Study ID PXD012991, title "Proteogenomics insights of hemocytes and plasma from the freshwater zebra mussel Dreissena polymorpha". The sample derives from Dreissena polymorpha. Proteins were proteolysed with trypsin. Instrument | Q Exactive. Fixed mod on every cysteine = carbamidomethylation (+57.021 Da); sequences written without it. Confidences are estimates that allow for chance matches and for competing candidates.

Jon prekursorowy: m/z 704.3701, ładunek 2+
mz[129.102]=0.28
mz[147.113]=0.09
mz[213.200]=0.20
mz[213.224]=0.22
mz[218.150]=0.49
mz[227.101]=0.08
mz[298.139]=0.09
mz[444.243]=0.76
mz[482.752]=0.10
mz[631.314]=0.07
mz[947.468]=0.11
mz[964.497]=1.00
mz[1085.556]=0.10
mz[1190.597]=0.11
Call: KGHDAIRADPEAK
Estimated probability: 90%
Modified residues: none
Explained intensity: 89%
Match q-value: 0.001
Protein: Large ribosomal subunit protein uL18 (DPMN_151457, A0A9D4J6Z2)
Taxon: Dreissena polymorpha
Residues the ladder does not order: K1-H3, D4-D9, P10-E11
Peak labels: y1-H2O at 129.102, y1 at 147.113, y2 at 218.150, internal PE at 227.101, internal PEA at 298.139, y4 at 444.243, b9 2+ at 482.752, b12 2+ at 631.314, b9-NH3 at 947.468, b9 at 964.497, y10 at 1085.556, b11 at 1190.597